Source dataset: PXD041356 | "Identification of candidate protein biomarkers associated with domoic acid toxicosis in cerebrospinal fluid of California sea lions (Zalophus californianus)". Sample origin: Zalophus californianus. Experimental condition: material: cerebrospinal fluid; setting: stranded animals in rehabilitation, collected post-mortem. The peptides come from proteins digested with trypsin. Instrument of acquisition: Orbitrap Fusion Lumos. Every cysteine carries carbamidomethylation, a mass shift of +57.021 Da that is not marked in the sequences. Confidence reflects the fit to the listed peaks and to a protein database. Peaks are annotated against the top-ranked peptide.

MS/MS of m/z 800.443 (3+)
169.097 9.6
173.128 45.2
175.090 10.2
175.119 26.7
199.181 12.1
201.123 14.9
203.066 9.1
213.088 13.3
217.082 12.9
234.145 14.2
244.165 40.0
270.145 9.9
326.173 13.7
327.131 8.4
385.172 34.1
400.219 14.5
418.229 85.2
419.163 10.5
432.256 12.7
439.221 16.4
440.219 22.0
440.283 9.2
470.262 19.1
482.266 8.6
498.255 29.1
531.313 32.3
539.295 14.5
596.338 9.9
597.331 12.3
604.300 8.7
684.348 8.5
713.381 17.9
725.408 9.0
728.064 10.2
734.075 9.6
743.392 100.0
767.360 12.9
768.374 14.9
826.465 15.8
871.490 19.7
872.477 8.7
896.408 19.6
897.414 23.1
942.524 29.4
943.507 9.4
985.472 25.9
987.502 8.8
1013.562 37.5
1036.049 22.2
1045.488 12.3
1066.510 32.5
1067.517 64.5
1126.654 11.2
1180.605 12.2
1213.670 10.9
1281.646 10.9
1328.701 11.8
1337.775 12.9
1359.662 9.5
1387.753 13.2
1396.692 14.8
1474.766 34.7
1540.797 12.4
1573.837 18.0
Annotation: 234.15 is y2, 418.23 is y4, 531.31 is y5, 743.39 is y7, 871.49 is y8, 942.52 is y9, 1013.56 is y10, 1126.65 is y11, 1213.67 is y12, 1387.75 is y14, 1474.77 is y15, 1573.84 is y16, 1036.05 is y21++, 201.12 is b2, 713.38 is b7, 826.47 is b8, 400.22 is y4-H2O, 173.13 is a2, 169.10 is PA internal, 213.09 is PD internal, 217.08 is TD internal, 270.15 is PAT internal, 326.17 is PDI internal, 385.17 is PATD internal, 498.26 is PATDI internal
Suggested sequence: TVKPATDIVSSSSIAAKPDIPSSK (99%)
Modifications: none | Cleavages seen: 15 of 23 | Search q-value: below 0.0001 | Organism: Zalophus californianus